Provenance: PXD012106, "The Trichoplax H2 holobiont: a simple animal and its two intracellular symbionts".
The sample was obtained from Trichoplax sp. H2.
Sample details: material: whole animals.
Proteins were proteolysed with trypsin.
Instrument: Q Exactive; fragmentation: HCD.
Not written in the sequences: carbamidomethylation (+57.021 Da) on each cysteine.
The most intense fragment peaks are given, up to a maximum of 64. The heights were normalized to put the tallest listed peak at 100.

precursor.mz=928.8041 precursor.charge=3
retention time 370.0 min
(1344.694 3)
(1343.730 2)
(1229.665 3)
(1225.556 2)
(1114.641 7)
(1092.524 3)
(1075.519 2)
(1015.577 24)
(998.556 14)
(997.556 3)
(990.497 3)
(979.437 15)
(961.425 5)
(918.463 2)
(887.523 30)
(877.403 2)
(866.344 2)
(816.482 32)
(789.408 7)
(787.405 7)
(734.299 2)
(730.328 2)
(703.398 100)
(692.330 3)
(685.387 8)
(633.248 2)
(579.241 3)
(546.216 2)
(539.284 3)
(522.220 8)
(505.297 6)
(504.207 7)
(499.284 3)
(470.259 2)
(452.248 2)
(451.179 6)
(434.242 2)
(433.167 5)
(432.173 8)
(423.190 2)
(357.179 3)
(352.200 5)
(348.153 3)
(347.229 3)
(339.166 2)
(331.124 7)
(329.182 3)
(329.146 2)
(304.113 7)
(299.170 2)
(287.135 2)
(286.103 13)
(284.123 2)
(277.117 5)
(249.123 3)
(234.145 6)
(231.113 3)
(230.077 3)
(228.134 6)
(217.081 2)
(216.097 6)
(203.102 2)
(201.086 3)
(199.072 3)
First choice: SSEFAETNILFTTNDVQALPTGTLSK
Conf.: very strong, 99%
Lower-ranked matches: none
PTMs: none
Chemical formula: C122H194N30O44
Calculated mass: 2783.3865 Da
Intensity explained: 88%
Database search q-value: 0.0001
Order taken from the database: S1-E3, E6-N8, F11-T13, P20-T21, G22-T23, S25-K26
Ions assigned:
199.072 → int. SE-H2O
201.086 → int. AE
203.102 → int. TT
216.097 → int. TN
217.081 → int. SE
228.134 → int. NI
230.077 → int. ND
231.113 → int. FT-H2O
234.145 → y2
249.123 → int. FT
277.117 → int. EF
286.103 → b3-H2O
299.170 → int. VQA
304.113 → b3
329.146 → int. NDV
329.182 → int. TNI
331.124 → int. TND
347.229 → y3
348.153 → int. EFA
352.200 → y7++
357.179 → int. PTGT
423.190 → a4
432.173 → int. TTND
433.167 → b4-H2O
451.179 → b4
470.259 → int. PTGTL
499.284 → y10-H2O++
504.207 → b5-H2O
505.297 → y5
522.220 → b5
633.248 → b6-H2O
685.387 → y7-H2O
703.398 → y7
734.299 → b7-H2O
816.482 → y8
866.344 → b8
887.523 → y9
961.425 → b9-H2O
979.437 → b9
997.556 → y10-H2O
998.556 → y10-NH3
1015.577 → y10
1092.524 → b10
1114.641 → y11
1229.665 → y12
1343.730 → y13